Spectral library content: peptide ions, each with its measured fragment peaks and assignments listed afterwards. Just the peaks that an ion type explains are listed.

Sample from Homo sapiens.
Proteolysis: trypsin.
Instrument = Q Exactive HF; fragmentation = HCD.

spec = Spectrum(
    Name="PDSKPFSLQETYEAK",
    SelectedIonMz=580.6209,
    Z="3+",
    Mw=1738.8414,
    mz_values=[120.080, 129.102, 130.086, 136.075, 147.112, 185.091, 201.122, 213.086, 218.149, 300.118, 329.180, 332.159, 347.191, 428.212, 445.242, 510.255, 611.301, 722.328, 740.340, 851.376, 868.398, 981.485, 1068.516, 1312.628],
    intensity_values=[0.692, 1.000, 0.347, 0.501, 0.479, 0.286, 0.256, 0.379, 0.580, 0.137, 0.227, 0.192, 0.141, 0.209, 0.183, 0.276, 0.460, 0.155, 0.426, 0.411, 0.329, 0.161, 0.180, 0.315],
    assignment=["F immonium", "y1-H2O", "y1-NH3", "Y immonium", "y1", "a2", "y2-NH3", "b2", "y2", "b3", "y3-H2O", "int(PFS)", "y3", "b4", "int(PFSL)", "y4", "y5", "y6-H2O", "y6", "y7-NH3", "y7", "y8", "y9", "y11"]
)
Assignment confidence: 0.99